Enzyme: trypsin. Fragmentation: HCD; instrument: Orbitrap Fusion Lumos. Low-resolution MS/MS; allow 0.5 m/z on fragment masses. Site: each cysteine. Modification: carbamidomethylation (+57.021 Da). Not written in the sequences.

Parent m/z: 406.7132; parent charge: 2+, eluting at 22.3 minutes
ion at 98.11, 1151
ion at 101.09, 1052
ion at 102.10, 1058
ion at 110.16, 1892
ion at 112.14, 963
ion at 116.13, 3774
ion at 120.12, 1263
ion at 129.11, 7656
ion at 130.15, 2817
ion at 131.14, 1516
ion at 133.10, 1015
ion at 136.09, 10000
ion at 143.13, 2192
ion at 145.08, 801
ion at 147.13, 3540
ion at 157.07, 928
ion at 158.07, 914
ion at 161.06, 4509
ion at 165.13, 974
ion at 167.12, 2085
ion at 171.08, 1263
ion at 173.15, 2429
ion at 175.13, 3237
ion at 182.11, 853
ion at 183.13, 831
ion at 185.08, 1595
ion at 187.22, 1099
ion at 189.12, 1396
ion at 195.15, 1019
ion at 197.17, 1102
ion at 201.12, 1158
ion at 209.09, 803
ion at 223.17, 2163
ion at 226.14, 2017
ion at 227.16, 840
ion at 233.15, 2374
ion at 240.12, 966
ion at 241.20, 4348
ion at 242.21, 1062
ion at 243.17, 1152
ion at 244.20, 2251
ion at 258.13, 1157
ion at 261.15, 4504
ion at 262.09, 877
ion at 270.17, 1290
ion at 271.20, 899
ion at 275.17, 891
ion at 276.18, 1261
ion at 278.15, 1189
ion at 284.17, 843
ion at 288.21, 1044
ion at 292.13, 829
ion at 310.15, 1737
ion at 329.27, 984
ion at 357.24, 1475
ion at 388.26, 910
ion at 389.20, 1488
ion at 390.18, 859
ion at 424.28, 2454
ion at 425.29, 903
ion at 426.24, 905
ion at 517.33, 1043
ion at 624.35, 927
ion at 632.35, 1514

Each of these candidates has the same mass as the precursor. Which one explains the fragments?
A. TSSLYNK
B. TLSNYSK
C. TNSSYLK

A

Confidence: very high
Fragment assignments: 129.11 (y1-H2O); 136.09 (immonium Y); 147.13 (y1); 161.06 (a2); 171.08 (b2-H2O); 189.12 (b2); 243.17 (y2-H2O); 258.13 (b3-H2O); 261.15 (y2); 276.18 (b3); 389.20 (b4); 424.28 (y3); 425.29 (y3 M+1); 624.35 (y5)